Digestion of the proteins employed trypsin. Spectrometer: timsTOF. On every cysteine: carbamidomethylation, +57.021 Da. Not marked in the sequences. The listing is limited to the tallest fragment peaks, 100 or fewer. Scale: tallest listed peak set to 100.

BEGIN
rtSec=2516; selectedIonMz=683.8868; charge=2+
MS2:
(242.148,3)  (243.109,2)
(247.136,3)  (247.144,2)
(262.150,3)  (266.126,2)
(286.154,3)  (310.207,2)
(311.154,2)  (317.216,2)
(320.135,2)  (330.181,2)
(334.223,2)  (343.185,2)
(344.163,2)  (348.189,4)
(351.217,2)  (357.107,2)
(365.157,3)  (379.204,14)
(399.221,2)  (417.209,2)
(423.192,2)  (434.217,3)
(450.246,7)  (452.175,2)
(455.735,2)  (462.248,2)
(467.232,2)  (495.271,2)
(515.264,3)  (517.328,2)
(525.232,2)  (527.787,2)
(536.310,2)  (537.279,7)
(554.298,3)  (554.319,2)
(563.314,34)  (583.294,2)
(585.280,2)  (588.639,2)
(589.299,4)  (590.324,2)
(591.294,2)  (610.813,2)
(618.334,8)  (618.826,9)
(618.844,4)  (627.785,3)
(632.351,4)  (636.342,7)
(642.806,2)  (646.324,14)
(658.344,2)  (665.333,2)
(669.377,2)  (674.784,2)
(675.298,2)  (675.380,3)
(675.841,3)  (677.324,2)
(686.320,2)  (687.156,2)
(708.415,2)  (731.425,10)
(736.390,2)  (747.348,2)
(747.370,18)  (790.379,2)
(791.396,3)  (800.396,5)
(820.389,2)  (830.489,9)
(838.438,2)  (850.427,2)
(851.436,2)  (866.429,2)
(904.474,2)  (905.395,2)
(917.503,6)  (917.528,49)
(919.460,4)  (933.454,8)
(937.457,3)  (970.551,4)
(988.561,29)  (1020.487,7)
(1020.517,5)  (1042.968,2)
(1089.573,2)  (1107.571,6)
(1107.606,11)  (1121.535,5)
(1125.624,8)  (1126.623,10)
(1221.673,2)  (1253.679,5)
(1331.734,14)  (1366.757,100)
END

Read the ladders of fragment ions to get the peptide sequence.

Since the precursor at m/z 683.8868 has charge 2+, its neutral mass is 1365.759 Da.

y fragments, read from the C-terminus, starting with one water and one proton (19.018):
y? 317.216: +298.198 = an unresolved gap
y? 517.328: +200.112 = a gap consistent with L/I + S, or T + V
y? 632.351: +115.023 = D
y? 731.425: +99.074 = V
y? 830.489: +99.064 = V
y? 917.528: +87.039 = S
y? 988.561: +71.033 = A
y? 1125.624: +137.063 = H
y? 1253.679: +128.055 = Q
Spacing between the final y ion and MH+: 113.09 = L/I

b ions read from the N-terminal end; the starting point is a proton (1.007):
b2 242.148: +241.141 = a gap consistent with L/I + Q
b3 379.204: +137.056 = H
b4 450.246: +71.042 = A
b5 537.279: +87.033 = S
b6 636.342: +99.063 = V
b8 850.427: +214.085 = a gap consistent with D + V
b9 937.457: +87.030 = S
b11 1107.571: +170.114 = a gap consistent with A + V, or G + L/I
From: last b ion; to: whole peptide (MH+ - H2O); difference: 241.18 = a gap consistent with K + L/I

b 937.457 plus y 317.216 differs from the neutral mass plus two protons by 113.10 = L/I
b 1107.571 plus y 317.216 differs from the neutral mass plus two protons by 57.01 = G

Together the steps give LQHASVVDSLG(241.18 Da), with each open stretch written as its mass. L = Leu or Ile.

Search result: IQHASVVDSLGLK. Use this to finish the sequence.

Gap 241.18 -> LK (241.179)
Total: 1365.762 Da calculated, 1365.759 Da from the precursor.

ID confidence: 99%
Peak assignments: 317.22: y3 | 517.33: y5 | 632.35: y6 | 731.43: y7 | 830.49: y8 | 917.53: y9 | 988.56: y10 | 1125.62: y11 | 563.31: y11++ | 1253.68: y12 | 242.15: b2 | 379.20: b3 | 450.25: b4 | 537.28: b5 | 636.34: b6 | 850.43: b8 | 937.46: b9 | 1107.57: b11 | 554.30: b11++ | 970.55: y10-H2O | 1107.61: y11-H2O | 554.32: y11-H2O++ | 618.83: y12-NH3++ | 618.33: b6-H2O | 417.21: b8-NH3++ | 919.46: b9-H2O | 1089.57: b11-H2O | 351.22: a3 | 675.38: prec-NH3++ | 1366.76: prec | 851.44: b8 M+1 | 1126.62: y11 M+1
Apparently also in the isolation window: VFTSWTGGGAAASR (2+, m/z 684.34): 247.14: b2 | 262.15: y2 | 348.19: b3 | 589.30: y7 | 646.32: y8 | 747.37: y9 | 933.45: y10